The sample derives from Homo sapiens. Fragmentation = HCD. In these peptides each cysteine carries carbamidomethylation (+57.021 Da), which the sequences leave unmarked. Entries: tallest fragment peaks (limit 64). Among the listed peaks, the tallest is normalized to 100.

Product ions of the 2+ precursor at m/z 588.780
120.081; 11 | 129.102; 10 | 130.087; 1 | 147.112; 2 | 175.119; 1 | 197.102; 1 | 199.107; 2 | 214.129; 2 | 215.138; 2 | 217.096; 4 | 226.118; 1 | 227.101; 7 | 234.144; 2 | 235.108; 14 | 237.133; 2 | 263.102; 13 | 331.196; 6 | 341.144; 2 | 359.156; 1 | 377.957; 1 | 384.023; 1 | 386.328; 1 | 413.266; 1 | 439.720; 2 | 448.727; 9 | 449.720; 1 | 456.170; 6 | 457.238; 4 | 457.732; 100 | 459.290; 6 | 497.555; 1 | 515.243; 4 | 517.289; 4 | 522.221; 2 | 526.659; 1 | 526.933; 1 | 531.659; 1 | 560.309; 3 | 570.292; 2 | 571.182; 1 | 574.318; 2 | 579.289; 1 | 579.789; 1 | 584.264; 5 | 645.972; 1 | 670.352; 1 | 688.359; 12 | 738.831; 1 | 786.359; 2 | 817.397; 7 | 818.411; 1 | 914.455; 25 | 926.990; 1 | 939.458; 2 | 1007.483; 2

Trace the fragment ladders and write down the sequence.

The neutral mass is 1175.545 Da for the 2+ precursor at m/z 588.780.

The y series goes from the C-terminus, and its starting value is water plus a proton (19.018):
y1 147.112: +128.094 = K
y2 234.144: +87.032 = S
y3 331.196: +97.052 = P
y4 459.290: +128.094 = K
y5 574.318: +115.028 = D
y6 688.359: +114.041 = N
y7 817.397: +129.038 = possibly E
y8 914.455: +97.058 = P
Gap between the last y ion and the whole peptide (MH+): 262.10 = perhaps D + F, or M + M (order unknown)

The steps fix <262.10>P<129.038>NDKPSK, where a mass stands for residues that they leave open.

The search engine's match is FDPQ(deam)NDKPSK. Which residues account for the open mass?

262.10 = FD (calculated 262.095)
129.038 = Q(deam) (calculated 129.043)
Total: 1175.546 Da calculated, 1175.545 Da from the precursor.

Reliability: very high, 98%
Assignments: 147.112: y(1); 234.144: y(2); 331.196: y(3); 459.290: y(4); 574.318: y(5); 688.359: y(6); 817.397: y(7); 914.455: y(8); 457.732: y(8)^2; 515.243: y(9)^2; 263.102: b(2); 129.102: y(1)-H2O; 130.087: y(1)-NH3; 670.352: y(6)-H2O; 448.727: y(8)-H2O^2; 235.108: a(2); 199.107: internal PQ(deam)-CO; 227.101: internal PQ(deam); 341.144: internal PQ(deam)N; 456.170: internal DPQ(deam)N; 584.264: internal PQ(deam)NDK; 120.081: Imm-F